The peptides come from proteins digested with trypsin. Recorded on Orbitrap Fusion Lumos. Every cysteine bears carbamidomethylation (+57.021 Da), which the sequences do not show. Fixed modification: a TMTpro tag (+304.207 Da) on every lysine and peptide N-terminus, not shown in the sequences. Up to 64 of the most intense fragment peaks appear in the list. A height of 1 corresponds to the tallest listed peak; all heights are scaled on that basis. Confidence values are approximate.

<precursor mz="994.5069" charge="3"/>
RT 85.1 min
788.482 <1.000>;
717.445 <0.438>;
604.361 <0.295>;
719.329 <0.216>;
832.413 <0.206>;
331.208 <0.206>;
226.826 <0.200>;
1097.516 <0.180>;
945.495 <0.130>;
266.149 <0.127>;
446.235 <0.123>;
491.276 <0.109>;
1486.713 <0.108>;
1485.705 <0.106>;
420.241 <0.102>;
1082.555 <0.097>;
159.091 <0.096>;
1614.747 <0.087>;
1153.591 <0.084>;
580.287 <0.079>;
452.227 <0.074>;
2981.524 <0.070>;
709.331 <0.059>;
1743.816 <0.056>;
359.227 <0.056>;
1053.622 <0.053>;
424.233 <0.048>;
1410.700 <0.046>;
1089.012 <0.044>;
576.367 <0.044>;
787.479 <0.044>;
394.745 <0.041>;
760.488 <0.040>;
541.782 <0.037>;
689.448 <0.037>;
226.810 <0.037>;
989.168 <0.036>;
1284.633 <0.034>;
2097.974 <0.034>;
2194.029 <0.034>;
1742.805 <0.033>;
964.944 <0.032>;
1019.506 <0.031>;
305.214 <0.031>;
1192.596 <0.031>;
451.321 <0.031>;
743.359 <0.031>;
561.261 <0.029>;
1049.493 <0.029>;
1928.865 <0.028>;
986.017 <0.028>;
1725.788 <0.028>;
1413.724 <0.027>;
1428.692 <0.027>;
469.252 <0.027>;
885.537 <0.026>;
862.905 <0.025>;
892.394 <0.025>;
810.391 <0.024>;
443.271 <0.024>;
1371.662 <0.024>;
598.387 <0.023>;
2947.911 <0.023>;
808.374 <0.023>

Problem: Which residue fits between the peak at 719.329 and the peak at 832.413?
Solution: The residue matching the gap of 113.084 is leucine or isoleucine (L/I), residue mass 113.084.

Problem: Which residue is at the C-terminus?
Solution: Arginine (R).

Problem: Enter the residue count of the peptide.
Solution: Residue count: 26.

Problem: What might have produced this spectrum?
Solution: DALLAPPAWQEGGSMAHLLGTDDVGR (confidence 0.99)

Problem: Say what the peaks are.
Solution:
  788.482 b5
  717.445 b4
  604.361 b3
  719.329 y7
  832.413 y8
  331.208 y3
  1097.516 y21++
  945.495 y9
  266.149 internal APP
  446.235 y4
  491.276 b2
  1486.713 y15 M+1
  1485.705 y15
  420.241 b1
  1082.555 y10
  159.091 imm W
  1614.747 y16
  1153.591 y11
  580.287 internal PPAWQ
  452.227 internal PPAW
  709.331 internal PPAWQE
  1743.816 y17 M+1
  1053.622 b8
  1089.012 y21-NH3++
  576.367 a3
  760.488 a5
  541.782 y10++
  689.448 a4
  1284.633 y12
  2194.029 y21
  1742.805 y17
  964.944 y18++
  305.214 tag ion
  743.359 y15++
  561.261 y5
  1725.788 y17-NH3
  1428.692 y14
  885.537 b6
  862.905 y17-H2O++
  1371.662 y13

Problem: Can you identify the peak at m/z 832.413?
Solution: Peak at m/z 832.413, assigned y8: the last 8 residues (LGTDDVGR), charge 1+.

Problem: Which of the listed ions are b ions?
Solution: b1, b2, b3, b4, b5, b6 and b8.

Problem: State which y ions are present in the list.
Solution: y3, y4, y5, y7, y8, y9, y10, y11, y12, y13, y14, y15, y16, y17, y18 and y21.